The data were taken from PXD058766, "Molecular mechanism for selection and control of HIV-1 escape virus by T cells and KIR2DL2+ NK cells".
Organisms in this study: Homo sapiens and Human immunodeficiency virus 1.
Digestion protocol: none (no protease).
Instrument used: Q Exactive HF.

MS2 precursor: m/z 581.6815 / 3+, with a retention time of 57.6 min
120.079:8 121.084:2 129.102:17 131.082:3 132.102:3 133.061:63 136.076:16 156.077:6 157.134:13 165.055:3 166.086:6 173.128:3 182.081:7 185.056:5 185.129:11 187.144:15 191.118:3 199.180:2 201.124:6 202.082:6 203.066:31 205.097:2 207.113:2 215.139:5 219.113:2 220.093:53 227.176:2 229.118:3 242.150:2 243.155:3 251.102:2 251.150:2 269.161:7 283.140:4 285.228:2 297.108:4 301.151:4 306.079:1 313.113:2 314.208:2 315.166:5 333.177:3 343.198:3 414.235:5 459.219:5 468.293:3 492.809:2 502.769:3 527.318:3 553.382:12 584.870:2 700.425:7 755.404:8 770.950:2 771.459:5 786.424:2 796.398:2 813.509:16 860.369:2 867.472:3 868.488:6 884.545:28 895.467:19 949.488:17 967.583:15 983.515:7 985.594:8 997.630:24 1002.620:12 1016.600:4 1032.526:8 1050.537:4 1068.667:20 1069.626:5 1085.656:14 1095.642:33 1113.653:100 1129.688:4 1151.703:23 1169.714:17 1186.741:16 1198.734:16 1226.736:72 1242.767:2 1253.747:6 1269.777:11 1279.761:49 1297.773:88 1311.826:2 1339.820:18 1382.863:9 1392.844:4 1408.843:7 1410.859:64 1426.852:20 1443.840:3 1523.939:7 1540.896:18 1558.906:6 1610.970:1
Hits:
1. LAPPVRHLIATQLLSN (99%)
Molecular formula: C79H135N23O21 | Precursor mass error: +1.4 ppm | Matched intensity: 50% | Cleavages seen: 10 of 15 | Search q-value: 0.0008 | Protein's organism: Homo sapiens | Measured neutral mass: 1742.023 Da
Ions assigned:
- y1, 133.061
- a2, 157.134
- internal-LS-CO, 173.128
- b2, 185.129
- internal-LI-CO, 199.180
- internal-LS, 201.124
- y2-H2O, 202.082
- y2-NH3, 203.066
- y2, 220.093
- internal-LI, 227.176
- internal-QL, 242.150
- internal-HL, 251.150
- internal-ATQ-H2O, 283.140
- internal-ATQ, 301.151
- internal-LLS, 314.208
- y3-H2O, 315.166
- y3, 333.177
- internal-TQL, 343.198
- internal-IATQ, 414.235
- internal-PPVRHL, 700.425
- y14-H2O++, 770.950
- b7, 771.459
- b8, 884.545
- b9, 997.630
- b10, 1068.667
- b11-H2O, 1151.703
- b11, 1169.714
- a12, 1269.777
- b12-H2O, 1279.761
- b12, 1297.773
- a13, 1382.863
- b13-H2O, 1392.844
- b13, 1410.859
- y13-H2O, 1443.840
- b14, 1523.939
- y14-H2O, 1540.896
- y14, 1558.906
- b15, 1610.970